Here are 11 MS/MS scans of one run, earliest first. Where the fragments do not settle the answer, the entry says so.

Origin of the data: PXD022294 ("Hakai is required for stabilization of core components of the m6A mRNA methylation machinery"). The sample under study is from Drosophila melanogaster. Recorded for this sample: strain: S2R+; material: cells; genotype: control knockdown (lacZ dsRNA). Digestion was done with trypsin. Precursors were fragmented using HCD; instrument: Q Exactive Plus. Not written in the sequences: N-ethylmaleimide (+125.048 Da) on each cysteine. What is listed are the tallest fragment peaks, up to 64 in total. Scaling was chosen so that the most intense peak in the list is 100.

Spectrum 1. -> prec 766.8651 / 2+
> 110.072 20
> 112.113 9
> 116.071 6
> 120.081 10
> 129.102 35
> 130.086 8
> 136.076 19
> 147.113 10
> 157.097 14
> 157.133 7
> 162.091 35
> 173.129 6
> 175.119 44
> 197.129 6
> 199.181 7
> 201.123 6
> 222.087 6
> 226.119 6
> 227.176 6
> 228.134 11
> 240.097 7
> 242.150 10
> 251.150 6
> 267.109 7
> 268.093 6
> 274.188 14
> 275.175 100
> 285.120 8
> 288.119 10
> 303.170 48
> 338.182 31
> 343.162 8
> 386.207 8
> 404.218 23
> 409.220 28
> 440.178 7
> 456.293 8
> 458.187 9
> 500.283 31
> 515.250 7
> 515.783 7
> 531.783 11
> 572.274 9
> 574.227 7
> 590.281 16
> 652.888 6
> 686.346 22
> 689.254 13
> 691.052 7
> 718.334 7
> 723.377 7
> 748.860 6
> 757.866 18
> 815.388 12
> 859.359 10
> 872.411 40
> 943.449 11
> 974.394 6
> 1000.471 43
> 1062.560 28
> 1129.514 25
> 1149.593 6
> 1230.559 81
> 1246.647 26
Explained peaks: 175.119 is y1 | 274.188 is y2 | 500.283 is y4 | 686.346 is y6 | 815.388 is y7 | 872.411 is y8 | 943.449 is y9 | 1000.471 is y10 | 1129.514 is y11 | 1230.559 is y12 | 303.170 is b2 | 404.218 is b3 | 590.281 is b5 | 718.334 is b7 | 386.207 is b3-H2O | 515.250 is b4-H2O | 572.274 is b5-H2O | 112.113 is a1 | 275.175 is a2 | 757.866 is parent-H2O++ | 288.119 is internal-TEG | 136.076 is imm(Y)
Leading candidate: [+26.0157]-IYTEGAGEGEPEVR
Confidence: fair
Close rivals: -
Precursor neutral mass: 1531.716 Da

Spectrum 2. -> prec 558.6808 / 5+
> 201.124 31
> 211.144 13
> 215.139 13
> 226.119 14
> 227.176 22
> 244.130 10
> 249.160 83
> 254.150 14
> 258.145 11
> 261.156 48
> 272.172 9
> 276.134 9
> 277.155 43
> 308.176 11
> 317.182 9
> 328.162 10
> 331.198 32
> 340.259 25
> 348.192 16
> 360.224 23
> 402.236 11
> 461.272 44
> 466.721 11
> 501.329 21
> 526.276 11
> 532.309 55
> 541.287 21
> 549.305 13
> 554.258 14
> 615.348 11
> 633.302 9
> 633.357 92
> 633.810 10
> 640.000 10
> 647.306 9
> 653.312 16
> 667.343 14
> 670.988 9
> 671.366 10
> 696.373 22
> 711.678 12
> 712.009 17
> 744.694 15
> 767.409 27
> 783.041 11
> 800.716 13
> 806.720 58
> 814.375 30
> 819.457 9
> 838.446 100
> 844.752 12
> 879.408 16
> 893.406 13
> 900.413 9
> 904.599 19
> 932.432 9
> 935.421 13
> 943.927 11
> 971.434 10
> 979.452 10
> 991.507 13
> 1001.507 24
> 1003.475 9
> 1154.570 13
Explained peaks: 261.156 is y2 | 360.224 is y3 | 461.272 is y4 | 532.309 is y5 | 633.357 is y6 | 317.182 is y6++ | 819.457 is y8 | 991.507 is y10 | 1154.570 is y11 | 711.678 is y18+++ | 744.694 is y19+++ | 783.041 is y20+++ | 806.720 is y21+++ | 258.145 is b3 | 244.130 is y2-NH3 | 615.348 is y6-H2O | 308.176 is y6-H2O++ | 712.009 is y18+++ isotope
Leading candidate: VASIADVHFEHWNKYGDSVTATVNK with an M+1 precursor
Confidence: firm
Close rivals: -
Precursor neutral mass: 2788.368 Da (M+1 peak)

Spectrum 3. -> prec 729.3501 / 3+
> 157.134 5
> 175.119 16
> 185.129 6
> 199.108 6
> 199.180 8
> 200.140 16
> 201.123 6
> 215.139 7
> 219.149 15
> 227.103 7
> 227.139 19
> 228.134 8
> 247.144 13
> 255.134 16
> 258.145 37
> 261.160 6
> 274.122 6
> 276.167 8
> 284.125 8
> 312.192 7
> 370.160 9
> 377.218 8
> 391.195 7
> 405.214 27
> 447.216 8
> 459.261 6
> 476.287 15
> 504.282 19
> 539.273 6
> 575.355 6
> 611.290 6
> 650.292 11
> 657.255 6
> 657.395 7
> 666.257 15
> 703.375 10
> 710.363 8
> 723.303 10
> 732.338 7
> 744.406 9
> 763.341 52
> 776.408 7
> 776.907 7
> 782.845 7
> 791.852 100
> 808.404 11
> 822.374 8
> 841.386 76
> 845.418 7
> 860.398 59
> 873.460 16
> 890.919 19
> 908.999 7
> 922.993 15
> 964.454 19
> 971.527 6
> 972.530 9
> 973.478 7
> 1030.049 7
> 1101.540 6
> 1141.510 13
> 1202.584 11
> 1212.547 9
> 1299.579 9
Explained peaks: 763.341 is y6 | 860.398 is y7 | 1141.510 is y10 | 1212.547 is y11 | 1299.579 is y12 | 650.292 is y12++ | 791.852 is y15++ | 841.386 is y16++ | 890.919 is y17++ | 964.454 is y18++ | 258.145 is b3 | 405.214 is b4 | 504.282 is b5 | 782.845 is y15-H2O++ | 377.218 is a4 | 476.287 is a5 | 199.108 is internal-PE-CO | 219.149 is internal-FV-CO | 227.103 is internal-PE | 247.144 is internal-FV | 261.160 is internal-IF | 284.125 is internal-GPE
Leading candidate: SGIFVVGPESAGSHPGPACYK with an M+1 precursor
Confidence: firm
Close rivals: -
Precursor neutral mass: 2185.028 Da (M+1 peak)

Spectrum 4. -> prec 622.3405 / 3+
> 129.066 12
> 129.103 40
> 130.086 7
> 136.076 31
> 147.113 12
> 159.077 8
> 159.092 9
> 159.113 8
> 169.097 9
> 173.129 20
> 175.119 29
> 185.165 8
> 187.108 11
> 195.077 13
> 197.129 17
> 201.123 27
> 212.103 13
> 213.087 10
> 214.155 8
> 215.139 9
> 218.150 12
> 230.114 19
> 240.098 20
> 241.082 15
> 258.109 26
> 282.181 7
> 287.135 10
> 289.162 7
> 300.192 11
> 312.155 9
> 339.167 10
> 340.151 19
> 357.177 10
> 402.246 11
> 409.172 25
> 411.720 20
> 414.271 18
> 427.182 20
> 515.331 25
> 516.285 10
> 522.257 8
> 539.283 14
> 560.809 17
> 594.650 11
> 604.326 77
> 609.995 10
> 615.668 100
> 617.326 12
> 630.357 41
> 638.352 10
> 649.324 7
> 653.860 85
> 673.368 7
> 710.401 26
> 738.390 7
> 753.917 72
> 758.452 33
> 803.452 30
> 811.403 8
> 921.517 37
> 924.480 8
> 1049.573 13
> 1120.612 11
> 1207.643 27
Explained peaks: 175.119 is y1 | 289.162 is y2 | 402.246 is y3 | 515.331 is y4 | 630.357 is y5 | 758.452 is y6 | 921.517 is y7 | 1049.573 is y8 | 1120.612 is y9 | 560.809 is y9++ | 1207.643 is y10 | 604.326 is y10++ | 653.860 is y11++ | 710.401 is y12++ | 753.917 is y13++ | 803.452 is y14++ | 258.109 is b2 | 357.177 is b3 | 617.326 is b11++ | 516.285 is y8-H2O++ | 240.098 is b2-H2O | 241.082 is b2-NH3 | 339.167 is b3-H2O | 340.151 is b3-NH3 | 427.182 is b4-NH3 | 539.283 is b5-H2O | 638.352 is b6-H2O | 924.480 is b9-H2O | 230.114 is a2 | 615.668 is parent-H2O+++ | 159.077 is internal-SA | 159.113 is internal-VS-CO | 169.097 is internal-VS-H2O | 173.129 is internal-SL-CO | 187.108 is internal-VS | 201.123 is internal-SL | 282.181 is internal-VSL-H2O | 287.135 is internal-SAQ | 300.192 is internal-VSL | 136.076 is imm(Y)
Leading candidate: QEVSLVSAQYKDLLNR with an M+2 precursor
Confidence: firm
Close rivals: -
Protein: Short stop, isoform H (shot, A1Z9J3) | Precursor neutral mass: 1864.000 Da (M+2 peak)

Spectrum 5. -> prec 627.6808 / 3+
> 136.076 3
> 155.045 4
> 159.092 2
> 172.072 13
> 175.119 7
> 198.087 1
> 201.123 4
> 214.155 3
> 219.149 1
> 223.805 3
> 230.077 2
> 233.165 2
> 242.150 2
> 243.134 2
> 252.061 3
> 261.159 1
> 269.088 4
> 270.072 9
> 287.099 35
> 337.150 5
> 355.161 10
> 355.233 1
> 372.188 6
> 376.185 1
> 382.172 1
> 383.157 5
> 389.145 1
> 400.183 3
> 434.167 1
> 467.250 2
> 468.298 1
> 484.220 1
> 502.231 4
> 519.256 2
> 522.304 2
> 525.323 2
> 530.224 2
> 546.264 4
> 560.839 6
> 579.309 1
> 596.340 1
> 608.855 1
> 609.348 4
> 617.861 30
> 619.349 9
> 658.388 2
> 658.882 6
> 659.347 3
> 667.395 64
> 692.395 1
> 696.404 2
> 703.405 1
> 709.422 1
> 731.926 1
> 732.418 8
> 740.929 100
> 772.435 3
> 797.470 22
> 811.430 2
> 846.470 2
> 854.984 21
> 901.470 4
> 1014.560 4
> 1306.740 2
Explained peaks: 175.119 is y1 | 596.340 is y5 | 709.422 is y6 | 468.298 is y8++ | 525.323 is y9++ | 560.839 is y10++ | 617.861 is y11++ | 667.395 is y12++ | 740.929 is y13++ | 797.470 is y14++ | 854.984 is y15++ | 172.072 is b2 | 287.099 is b3 | 400.183 is b4 | 579.309 is y5-NH3 | 692.395 is y6-NH3 | 609.348 is y11-NH3++ | 658.882 is y12-NH3++ | 732.418 is y13-NH3++ | 846.470 is y15-NH3++ | 155.045 is b2-NH3 | 269.088 is b3-H2O | 270.072 is b3-NH3 | 382.172 is b4-H2O | 383.157 is b4-NH3 | 530.224 is b5-NH3 | 372.188 is a4 | 230.077 is internal-ND | 233.165 is internal-LF-CO | 261.159 is internal-LF | 376.185 is internal-DLF
Leading candidate: GNDLFVNANLLIAHGRR with an M+1 precursor
Confidence: firm
Close rivals: -
Protein: ATP-binding cassette sub-family F member 1 (Dmel\CG1703, Q9VYW4) | Precursor neutral mass: 1880.021 Da (M+1 peak)

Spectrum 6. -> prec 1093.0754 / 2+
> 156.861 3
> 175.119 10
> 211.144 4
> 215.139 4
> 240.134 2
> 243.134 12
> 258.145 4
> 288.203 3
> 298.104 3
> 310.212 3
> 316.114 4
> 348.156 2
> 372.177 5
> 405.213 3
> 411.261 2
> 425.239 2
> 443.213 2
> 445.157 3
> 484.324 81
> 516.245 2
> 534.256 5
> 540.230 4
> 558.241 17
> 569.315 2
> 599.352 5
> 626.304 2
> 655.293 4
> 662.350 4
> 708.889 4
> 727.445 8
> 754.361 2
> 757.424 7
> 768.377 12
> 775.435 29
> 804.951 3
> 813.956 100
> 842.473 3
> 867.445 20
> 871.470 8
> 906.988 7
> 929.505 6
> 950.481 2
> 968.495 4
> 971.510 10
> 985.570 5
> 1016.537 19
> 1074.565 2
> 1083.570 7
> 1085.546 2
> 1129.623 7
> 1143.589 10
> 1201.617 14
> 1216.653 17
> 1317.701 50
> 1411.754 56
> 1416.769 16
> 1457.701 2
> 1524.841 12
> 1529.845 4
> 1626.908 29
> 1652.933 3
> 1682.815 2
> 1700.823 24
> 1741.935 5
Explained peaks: 175.119 is y1 | 288.203 is y2 | 484.324 is y4 | 599.352 is y5 | 727.445 is y6 | 842.473 is y7 | 929.505 is y8 | 1016.537 is y9 | 1129.623 is y10 | 1216.653 is y11 | 1317.701 is y12 | 1416.769 is y13 | 708.889 is y13++ | 1529.845 is y14 | 1626.908 is y15 | 813.956 is y15++ | 1741.935 is y16 | 871.470 is y16++ | 906.988 is y17++ | 971.510 is y18++ | 243.134 is b2 | 372.177 is b3 | 443.213 is b4 | 558.241 is b5 | 655.293 is b6 | 768.377 is b7 | 867.445 is b8 | 968.495 is b9 | 1457.701 is b14 | 1700.823 is b16 | 804.951 is y15-H2O++ | 540.230 is b5-H2O | 950.481 is b9-H2O | 1682.815 is b16-H2O | 215.139 is a2 | 1083.570 is parent-H2O++ | 211.144 is internal-PL | 298.104 is internal-EAD-H2O | 310.212 is internal-PLV | 316.114 is internal-EAD | 411.261 is internal-PLVT | 425.239 is internal-DPLV | 445.157 is internal-EEAD
Leading candidate: LEEADPLVTSLSSDKDPVLR with an M+1 precursor
Confidence: firm
Close rivals: -
Protein: 26S proteasome non-ATPase regulatory subunit 1 (Rpn2, Q9V3P6) | Precursor neutral mass: 2184.136 Da (M+1 peak)

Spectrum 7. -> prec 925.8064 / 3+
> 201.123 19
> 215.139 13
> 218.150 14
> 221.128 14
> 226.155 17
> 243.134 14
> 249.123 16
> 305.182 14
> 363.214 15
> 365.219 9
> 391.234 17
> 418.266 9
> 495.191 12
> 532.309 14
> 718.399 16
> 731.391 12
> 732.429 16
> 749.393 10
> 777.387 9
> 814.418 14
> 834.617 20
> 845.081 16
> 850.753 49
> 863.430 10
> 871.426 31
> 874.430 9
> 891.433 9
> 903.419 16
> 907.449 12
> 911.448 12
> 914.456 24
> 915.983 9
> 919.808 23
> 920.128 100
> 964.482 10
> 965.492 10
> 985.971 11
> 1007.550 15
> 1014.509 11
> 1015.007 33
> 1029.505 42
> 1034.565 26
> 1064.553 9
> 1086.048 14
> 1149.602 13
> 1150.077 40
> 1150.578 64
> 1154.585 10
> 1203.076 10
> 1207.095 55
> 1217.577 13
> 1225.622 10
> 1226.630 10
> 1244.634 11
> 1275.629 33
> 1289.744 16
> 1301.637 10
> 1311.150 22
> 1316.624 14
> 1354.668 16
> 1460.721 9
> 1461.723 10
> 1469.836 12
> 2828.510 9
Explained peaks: -
Leading candidate: none found
Precursor neutral mass: 2774.397 Da

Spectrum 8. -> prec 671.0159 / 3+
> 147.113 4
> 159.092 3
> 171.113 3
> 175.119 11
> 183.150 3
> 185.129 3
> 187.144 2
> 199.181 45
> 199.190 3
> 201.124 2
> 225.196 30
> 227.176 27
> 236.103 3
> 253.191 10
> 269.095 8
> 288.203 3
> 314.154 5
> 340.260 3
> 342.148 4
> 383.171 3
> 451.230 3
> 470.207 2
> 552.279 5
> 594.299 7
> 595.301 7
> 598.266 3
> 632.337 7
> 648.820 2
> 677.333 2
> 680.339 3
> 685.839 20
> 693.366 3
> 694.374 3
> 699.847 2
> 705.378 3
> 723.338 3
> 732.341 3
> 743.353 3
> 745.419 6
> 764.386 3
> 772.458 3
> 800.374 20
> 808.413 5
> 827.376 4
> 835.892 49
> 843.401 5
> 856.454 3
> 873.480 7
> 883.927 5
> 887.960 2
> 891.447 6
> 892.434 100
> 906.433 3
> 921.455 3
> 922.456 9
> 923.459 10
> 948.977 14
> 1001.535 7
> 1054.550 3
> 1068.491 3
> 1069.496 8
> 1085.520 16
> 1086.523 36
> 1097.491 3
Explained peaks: 175.119 is y1 | 451.230 is y3 | 552.279 is y4 | 680.339 is y5 | 843.401 is y6 | 1085.520 is y8 | 685.839 is y10++ | 743.353 is y11++ | 800.374 is y12++ | 835.892 is y13++ | 892.434 is y14++ | 948.977 is y15++ | 227.176 is b2 | 340.260 is b3 | 1054.550 is b9 | 1068.491 is y8-NH3 | 677.333 is y10-NH3++ | 827.376 is y13-NH3++ | 883.927 is y14-NH3++ | 199.181 is a2 | 185.129 is internal-LA | 1069.496 is y8-NH3 isotope | 1086.523 is y8 isotope
Leading candidate: LLLANDEREIYQTFER with an M+1 precursor
Confidence: firm
Close rivals: -
Protein: Nucleolar MIF4G domain-containing protein 1 homolog (CG9004, Q9W020) | Precursor neutral mass: 2010.026 Da (M+1 peak)

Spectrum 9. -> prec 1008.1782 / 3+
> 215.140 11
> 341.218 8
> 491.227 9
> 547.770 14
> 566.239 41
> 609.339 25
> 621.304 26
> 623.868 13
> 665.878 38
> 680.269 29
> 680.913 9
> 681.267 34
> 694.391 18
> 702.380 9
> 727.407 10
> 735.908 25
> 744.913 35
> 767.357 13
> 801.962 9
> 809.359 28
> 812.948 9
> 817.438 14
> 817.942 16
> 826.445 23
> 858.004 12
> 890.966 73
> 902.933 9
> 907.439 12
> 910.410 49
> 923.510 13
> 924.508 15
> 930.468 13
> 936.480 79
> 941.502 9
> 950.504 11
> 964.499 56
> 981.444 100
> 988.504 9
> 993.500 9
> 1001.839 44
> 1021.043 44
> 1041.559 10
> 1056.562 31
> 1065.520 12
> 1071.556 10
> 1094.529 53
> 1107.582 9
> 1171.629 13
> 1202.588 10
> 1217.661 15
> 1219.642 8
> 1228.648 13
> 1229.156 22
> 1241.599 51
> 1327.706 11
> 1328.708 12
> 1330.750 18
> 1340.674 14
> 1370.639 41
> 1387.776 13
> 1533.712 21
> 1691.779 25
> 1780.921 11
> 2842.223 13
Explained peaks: 566.239 is y3 | 681.267 is y4 | 809.359 is y5 | 910.410 is y6 | 981.444 is y7 | 491.227 is y7++ | 1094.529 is y8 | 547.770 is y8++ | 1241.599 is y9 | 621.304 is y9++ | 1370.639 is y10 | 1533.712 is y11 | 767.357 is y11++ | 1691.779 is y13 | 902.933 is y14++ | 936.480 is y22+++ | 1217.661 is b10 | 609.339 is b10++ | 1330.750 is b11 | 665.878 is b11++ | 1387.776 is b12 | 694.391 is b12++ | 744.913 is b13++ | 826.445 is b14++ | 1780.921 is b15 | 890.966 is b15++ | 964.499 is b16++ | 1021.043 is b17++ | 1056.562 is b18++ | 1228.648 is b21++ | 735.908 is b13-H2O++ | 817.438 is b14-H2O++ | 1219.642 is b21-H2O++ | 1001.839 is parent-H2O+++ | 817.942 is b14-H2O++ isotope | 1229.156 is b21++ isotope
Leading candidate: VDKHERPELLLGTYEFLATKDYCR with an M+1 precursor
Confidence: firm
Close rivals: -
Protein: Secretory 24CD, isoform C (Sec24CD, M9PC99) | Precursor neutral mass: 3021.513 Da (M+1 peak)

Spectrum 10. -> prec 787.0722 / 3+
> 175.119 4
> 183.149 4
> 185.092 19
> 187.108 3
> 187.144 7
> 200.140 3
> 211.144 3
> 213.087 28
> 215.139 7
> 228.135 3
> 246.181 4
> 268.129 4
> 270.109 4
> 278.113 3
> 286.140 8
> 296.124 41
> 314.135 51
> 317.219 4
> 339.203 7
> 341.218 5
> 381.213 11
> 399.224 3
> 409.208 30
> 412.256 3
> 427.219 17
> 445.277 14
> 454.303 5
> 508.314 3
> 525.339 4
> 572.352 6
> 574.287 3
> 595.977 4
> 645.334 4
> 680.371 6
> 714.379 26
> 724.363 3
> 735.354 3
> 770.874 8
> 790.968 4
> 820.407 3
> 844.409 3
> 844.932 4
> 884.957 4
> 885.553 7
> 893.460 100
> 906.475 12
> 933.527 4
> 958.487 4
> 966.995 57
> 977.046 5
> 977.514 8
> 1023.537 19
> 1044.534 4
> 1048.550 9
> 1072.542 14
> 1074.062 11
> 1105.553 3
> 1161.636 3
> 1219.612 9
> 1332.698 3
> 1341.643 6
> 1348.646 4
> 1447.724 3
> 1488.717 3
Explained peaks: 246.181 is y2 | 317.219 is y3 | 445.277 is y5 | 714.379 is y8 | 1348.646 is y13 | 1447.724 is y14 | 724.363 is y14++ | 844.932 is y16++ | 893.460 is y17++ | 966.995 is y18++ | 1023.537 is y19++ | 1074.062 is y20++ | 213.087 is b2 | 314.135 is b3 | 427.219 is b4 | 574.287 is b5 | 958.487 is y18-NH3++ | 296.124 is b3-H2O | 409.208 is b4-H2O | 185.092 is a2 | 286.140 is a3 | 399.224 is a4 | 183.149 is internal-PL-CO | 187.108 is internal-VS | 187.144 is internal-TL-CO | 200.140 is internal-QV-CO | 211.144 is internal-PL | 215.139 is internal-TL | 228.135 is internal-QV | 270.109 is internal-DPG | 339.203 is internal-PLQ | 341.218 is internal-LQV
Leading candidate: [+26.0157]-DATLFPLQVSFERDPGDGAAVK
Confidence: good
Close rivals: -
Precursor neutral mass: 2358.195 Da

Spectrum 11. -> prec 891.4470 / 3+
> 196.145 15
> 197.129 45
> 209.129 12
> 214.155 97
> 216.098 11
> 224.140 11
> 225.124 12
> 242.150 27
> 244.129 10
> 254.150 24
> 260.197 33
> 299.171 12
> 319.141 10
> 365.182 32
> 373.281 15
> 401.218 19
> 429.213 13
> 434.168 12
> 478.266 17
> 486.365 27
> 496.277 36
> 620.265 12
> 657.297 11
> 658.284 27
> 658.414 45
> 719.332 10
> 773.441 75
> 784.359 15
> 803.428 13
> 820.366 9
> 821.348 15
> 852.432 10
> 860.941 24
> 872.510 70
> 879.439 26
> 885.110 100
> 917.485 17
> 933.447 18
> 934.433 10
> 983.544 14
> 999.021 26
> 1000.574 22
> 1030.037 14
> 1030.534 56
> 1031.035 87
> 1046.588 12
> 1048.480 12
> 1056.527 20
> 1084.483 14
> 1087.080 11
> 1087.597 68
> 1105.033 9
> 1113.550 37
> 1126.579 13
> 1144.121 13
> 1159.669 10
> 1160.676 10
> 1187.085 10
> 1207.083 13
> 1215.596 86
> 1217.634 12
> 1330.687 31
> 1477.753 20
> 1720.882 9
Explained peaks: 260.197 is y2 | 373.281 is y3 | 486.365 is y4 | 658.414 is y6 | 773.441 is y7 | 872.510 is y8 | 1000.574 is y9 | 1087.597 is y10 | 1330.687 is y12 | 1477.753 is y13 | 803.428 is y14++ | 1720.882 is y15 | 860.941 is y15++ | 917.485 is y16++ | 999.021 is y17++ | 1056.527 is y18++ | 1113.550 is y19++ | 1187.085 is y20++ | 1215.596 is y21++ | 242.150 is b2 | 299.171 is b3 | 983.544 is y9-NH3 | 852.432 is y15-NH3++ | 1105.033 is y19-NH3++ | 1207.083 is y21-NH3++ | 224.140 is b2-H2O | 225.124 is b2-NH3 | 429.213 is b4-NH3 | 657.297 is b6-H2O | 658.284 is b6-NH3 | 820.366 is b7-H2O | 821.348 is b7-NH3 | 933.447 is b8-H2O | 934.433 is b8-NH3 | 1048.480 is b9-H2O | 784.359 is b13-NH3++ | 1084.483 is b19-H2O++ | 214.155 is a2 | 885.110 is parent-H2O+++ | 216.098 is internal-SQ | 244.129 is internal-DK | 319.141 is internal-GFN | 434.168 is internal-GFND
Leading candidate: QIGFNDYIDKFNESQVDGDLLLK with an M+1 precursor
Confidence: firm
Close rivals: -
Protein: NAD(+) hydrolase sarm1 (Sarm, Q6IDD9) | Precursor neutral mass: 2671.319 Da (M+1 peak)